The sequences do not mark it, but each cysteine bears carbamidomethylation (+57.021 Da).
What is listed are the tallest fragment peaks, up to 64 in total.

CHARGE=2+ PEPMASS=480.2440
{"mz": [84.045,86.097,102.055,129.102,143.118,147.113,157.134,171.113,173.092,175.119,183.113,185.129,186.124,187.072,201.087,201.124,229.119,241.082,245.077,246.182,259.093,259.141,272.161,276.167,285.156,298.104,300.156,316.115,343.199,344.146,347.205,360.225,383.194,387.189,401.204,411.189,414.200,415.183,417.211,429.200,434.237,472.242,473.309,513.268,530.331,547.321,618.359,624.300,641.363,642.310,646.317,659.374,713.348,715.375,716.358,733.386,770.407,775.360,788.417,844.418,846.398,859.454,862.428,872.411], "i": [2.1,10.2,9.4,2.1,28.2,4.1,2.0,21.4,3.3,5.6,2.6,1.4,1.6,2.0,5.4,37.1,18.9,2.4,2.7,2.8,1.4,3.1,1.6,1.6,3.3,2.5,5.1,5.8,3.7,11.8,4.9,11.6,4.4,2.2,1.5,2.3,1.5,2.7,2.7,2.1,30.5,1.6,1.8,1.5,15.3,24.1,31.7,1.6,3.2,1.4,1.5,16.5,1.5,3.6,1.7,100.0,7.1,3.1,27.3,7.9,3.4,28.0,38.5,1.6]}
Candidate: unassigned

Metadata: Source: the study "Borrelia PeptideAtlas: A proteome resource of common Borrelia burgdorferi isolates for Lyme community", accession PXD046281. The sample comes from Borreliella burgdorferi. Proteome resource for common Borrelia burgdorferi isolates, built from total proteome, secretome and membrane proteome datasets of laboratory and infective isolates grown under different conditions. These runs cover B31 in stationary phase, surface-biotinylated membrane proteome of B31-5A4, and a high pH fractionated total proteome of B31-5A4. Experimental condition: run type: fraction series; strain: B31-5A4; extract: total proteome, high pH reversed-phase fractionation; fraction: fraction 6.